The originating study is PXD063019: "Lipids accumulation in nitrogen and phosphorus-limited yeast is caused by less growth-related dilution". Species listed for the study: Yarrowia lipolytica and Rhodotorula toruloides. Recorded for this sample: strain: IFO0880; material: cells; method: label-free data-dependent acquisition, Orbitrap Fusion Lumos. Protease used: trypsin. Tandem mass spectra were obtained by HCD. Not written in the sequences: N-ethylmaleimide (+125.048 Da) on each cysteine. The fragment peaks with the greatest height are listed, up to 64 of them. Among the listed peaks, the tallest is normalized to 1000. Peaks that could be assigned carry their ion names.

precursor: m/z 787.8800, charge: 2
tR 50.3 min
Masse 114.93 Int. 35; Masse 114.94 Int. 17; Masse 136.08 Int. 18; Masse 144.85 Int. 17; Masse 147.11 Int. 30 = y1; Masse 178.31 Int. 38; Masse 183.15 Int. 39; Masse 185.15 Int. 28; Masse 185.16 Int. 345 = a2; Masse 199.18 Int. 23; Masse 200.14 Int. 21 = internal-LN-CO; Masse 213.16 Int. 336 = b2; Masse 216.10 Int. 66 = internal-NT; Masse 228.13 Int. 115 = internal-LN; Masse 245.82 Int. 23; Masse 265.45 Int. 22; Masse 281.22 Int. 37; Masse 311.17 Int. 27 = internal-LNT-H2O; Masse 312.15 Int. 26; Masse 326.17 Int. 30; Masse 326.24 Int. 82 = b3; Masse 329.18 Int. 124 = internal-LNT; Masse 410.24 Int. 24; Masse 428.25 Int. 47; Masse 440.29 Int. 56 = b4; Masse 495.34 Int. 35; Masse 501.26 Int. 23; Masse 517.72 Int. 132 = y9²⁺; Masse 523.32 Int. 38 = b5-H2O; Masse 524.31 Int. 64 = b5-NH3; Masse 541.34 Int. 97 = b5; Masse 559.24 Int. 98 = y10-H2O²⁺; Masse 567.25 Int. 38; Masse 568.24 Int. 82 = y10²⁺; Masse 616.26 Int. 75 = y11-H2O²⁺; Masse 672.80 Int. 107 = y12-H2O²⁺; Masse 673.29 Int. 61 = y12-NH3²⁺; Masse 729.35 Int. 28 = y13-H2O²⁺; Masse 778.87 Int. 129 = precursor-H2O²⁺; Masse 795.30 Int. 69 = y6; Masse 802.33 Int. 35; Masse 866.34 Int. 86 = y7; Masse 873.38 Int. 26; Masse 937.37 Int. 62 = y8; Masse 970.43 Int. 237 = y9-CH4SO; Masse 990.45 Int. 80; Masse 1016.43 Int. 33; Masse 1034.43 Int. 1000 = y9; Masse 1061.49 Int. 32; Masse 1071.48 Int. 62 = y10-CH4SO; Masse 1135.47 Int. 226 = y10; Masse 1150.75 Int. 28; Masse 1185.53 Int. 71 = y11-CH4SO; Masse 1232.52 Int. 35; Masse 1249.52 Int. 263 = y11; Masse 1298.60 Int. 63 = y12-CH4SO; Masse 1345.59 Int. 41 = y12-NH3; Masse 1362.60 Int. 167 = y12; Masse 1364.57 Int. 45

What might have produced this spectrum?
VILNTPAACSM[+15.9949]GEK, 99%

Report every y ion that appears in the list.
y1, y6, y7, y8, y9, y10, y11 and y12.

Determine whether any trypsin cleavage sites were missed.
None.

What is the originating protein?
Eukaryotic translation initiation factor 2 subunit gamma (FGENESH: predicted gene_11.65, A0A061B552, Rhodotorula toruloides), residues 460 to 473 (shared; other genes: 1).

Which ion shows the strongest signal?
The signal at m/z 1034.43 corresponds to y9, namely the last 9 residues (PAACSMGEK), charge 1+.